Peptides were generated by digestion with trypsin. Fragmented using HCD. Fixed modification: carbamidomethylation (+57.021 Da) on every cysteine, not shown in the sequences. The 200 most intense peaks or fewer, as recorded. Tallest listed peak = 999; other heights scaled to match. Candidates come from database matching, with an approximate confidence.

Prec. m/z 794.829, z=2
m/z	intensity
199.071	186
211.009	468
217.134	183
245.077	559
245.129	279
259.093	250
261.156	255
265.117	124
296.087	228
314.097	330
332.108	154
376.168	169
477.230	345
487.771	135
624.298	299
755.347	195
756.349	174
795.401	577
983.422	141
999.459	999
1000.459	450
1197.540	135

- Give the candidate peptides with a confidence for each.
  ESDEEPFMFSENK
Probability correct: 99%

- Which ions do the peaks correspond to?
  199.071: b2-H2O
217.134: int PF-CO
245.077: int DE
245.129: int PF
259.093: int EE
261.156: y2
314.097: b3-H2O
332.108: b3
376.168: int PFM
477.230: y4
624.298: y5
755.347: y6
756.349: y6 isotope
999.459: y8
1000.459: y8 isotope

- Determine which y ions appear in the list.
  y2, y4, y5, y6 and y8.

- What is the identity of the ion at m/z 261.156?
  m/z 261.156: y2, the last 2 residues (NK), charge 1+.